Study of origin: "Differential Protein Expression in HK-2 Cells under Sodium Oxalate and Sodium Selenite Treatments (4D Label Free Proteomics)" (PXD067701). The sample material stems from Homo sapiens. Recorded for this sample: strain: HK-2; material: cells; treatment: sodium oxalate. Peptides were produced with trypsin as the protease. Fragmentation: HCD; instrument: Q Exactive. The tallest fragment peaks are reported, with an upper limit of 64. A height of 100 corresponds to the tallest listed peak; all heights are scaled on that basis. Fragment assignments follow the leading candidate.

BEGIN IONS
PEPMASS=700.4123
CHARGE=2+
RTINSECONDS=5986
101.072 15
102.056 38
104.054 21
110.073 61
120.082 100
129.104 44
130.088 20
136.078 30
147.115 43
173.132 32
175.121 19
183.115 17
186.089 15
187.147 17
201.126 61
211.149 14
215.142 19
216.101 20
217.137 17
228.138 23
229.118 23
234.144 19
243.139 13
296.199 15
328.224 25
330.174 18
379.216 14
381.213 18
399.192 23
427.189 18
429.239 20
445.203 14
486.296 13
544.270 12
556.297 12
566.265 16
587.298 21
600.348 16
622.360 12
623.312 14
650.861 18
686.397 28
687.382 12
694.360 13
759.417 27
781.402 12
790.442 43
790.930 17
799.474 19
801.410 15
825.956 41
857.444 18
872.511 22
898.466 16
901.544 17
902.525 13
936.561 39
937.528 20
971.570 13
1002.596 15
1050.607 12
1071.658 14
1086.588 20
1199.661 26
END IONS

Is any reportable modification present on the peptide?
None.

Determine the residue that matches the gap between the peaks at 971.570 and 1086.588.
The gap comes to 115.018. The residue that fits is aspartate (D), residue mass 115.027.

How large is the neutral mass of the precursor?
Take the m/z, subtract 1.00728, multiply what remains by 2, and you get 1398.810 Da.

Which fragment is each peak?
y1 +K = 147.115 | y2 +S = 234.144 | y3 +F = 381.213 | y5 +QI = 622.360 | y6 +H = 759.417 | y7 +L = 872.511 | y8 +V = 971.570 | y8 2+ = 486.296 | y9 +D = 1086.588 | y10 +L = 1199.661 | y10 2+ = 600.348 | y11 2+ +T = 650.861 | b2 +VT = 201.126 | b4 +LD = 429.239 | y1-H2O = 129.104 | y1-NH3 = 130.088 | b2-H2O = 183.115 | b3-H2O = 296.199 | a2 = 173.132 | immonium Q = 101.072 | immonium H = 110.073 | immonium F = 120.082

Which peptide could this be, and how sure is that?
VTLDVLHQIFSK 99%

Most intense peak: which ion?
Assignment for m/z 120.082: immonium F, i.e. the immonium ion of phenylalanine.

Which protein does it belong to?
Polypyrimidine tract-binding protein 2 (PTBP2, Q9UKA9), residues 192 to 203 (not unique: other genes encoding it, 1).

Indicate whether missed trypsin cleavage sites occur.
Zero missed sites.

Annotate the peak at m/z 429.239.
For m/z 429.239, the assignment is b4: the first 4 residues (VTLD), charge 1+.